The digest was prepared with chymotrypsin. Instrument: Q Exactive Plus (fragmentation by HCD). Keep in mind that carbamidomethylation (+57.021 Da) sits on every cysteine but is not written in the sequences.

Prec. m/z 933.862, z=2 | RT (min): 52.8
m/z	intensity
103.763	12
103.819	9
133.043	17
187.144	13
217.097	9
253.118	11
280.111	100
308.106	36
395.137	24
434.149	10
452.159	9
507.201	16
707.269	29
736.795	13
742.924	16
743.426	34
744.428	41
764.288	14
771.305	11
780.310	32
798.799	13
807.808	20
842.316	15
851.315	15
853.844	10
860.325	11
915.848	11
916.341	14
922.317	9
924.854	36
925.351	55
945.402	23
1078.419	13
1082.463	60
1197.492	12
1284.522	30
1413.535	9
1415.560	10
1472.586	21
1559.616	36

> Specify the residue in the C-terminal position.
Phenylalanine (F)

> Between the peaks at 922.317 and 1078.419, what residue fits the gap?
The two peaks differ by 156.102; this matches arginine (R), residue mass 156.101.

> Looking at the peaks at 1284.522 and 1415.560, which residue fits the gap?
Gap 131.038: methionine (M), residue mass 131.040.

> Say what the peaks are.
253.118 = y2, 945.402 = y9, 1082.463 = y10, 1197.492 = y11, 1284.522 = y12, 1415.560 = y13, 1472.586 = y14, 736.795 = y14 2+, 1559.616 = y15, 780.310 = y15 2+, 853.844 = y16 2+, 308.106 = b2, 395.137 = b3, 452.159 = b4, 922.317 = b8, 1078.419 = b9, 1413.535 = b12, 707.269 = b12 2+, 764.288 = b14 2+, 807.808 = b15 2+, 851.315 = b16 2+, 434.149 = b4-H2O, 798.799 = b15-H2O 2+, 842.316 = b16-H2O 2+, 133.043 = a1, 280.111 = a2, 924.854 = p-H2O 2+, 925.351 = p-NH3 2+

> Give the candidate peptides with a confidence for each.
CFSGMSDHRYGDGGSSF
Estimated probability: 0.99

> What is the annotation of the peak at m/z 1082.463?
The identity of the m/z 1082.463 peak is y10: the last 10 residues (HRYGDGGSSF), charge 1+.

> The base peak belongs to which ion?
It is a2 at m/z 280.111: the first 2 residues (CF), charge 1+, minus CO.

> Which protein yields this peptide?
Heterogeneous nuclear ribonucleoprotein H2 (HNRNPH2, P55795), residues 267 to 283.